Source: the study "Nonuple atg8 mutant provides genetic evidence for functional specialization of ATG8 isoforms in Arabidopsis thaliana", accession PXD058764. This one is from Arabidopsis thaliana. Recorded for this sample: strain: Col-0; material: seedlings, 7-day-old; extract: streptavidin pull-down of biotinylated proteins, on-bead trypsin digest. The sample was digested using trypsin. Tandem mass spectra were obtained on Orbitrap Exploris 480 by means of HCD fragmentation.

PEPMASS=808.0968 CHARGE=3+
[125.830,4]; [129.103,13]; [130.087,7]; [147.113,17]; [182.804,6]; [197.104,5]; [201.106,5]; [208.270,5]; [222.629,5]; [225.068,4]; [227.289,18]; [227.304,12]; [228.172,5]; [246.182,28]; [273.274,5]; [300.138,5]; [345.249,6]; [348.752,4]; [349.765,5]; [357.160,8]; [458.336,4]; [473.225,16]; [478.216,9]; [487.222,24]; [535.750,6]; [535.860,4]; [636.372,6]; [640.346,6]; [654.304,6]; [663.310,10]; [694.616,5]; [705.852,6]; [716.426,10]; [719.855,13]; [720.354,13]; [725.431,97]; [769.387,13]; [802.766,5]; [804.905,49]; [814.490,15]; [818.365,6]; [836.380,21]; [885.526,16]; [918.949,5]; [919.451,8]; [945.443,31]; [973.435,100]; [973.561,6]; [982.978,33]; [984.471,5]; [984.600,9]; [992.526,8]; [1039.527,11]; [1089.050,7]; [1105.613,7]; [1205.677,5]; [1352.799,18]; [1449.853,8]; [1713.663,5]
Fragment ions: 147.113 [y1 +K]; 246.182 [y2 +V]; 345.249 [y3 +V]; 458.336 [y4 +L]; 814.490 [y8]; 885.526 [y9 +A]; 984.600 [y10 +V]; 1352.799 [y14]; 1449.853 [y15 +P]; 725.431 [y15^2]; 836.380 [b8]; 973.435 [b9 +H]; 487.222 [b9^2]; 535.750 [b10^2 +P]; 663.310 [b13^2 +PGT]; 719.855 [b14^2 +I]; 769.387 [b15^2 +V]; 804.905 [b16^2 +A]; 918.949 [b18^2 +PM]; 982.978 [b20^2 +AG]; 1039.527 [b21^2 +L]; 1089.050 [b22^2 +V]; 129.103 [y1-H2O]; 130.087 [y1-NH3]; 228.172 [y2-H2O]; 716.426 [y15-H2O^2]; 818.365 [b8-H2O]; 478.216 [b9-H2O^2]; 654.304 [b13-H2O^2]; 945.443 [a9]; 300.138 [int. APM]; 357.160 [int. PMAG]; 720.354 [b14^2 M+1]; 919.451 [b18^2 M+1]
Sequence: RTSSETSSHPPGTIVAPMAGLVVK - 99%
Mods: none | Chemical formula: C104H176N30O34S | Precursor error: -0.0 ppm | Matched intensity: 80% | Bonds covered: 12 of 23 | Precursor neutral mass: 2421.269 Da | Peptide ends: one end was not made by the enzyme | Order not fixed by the main ion series: R1-S8, P11-T13, P17-M18, A19-G20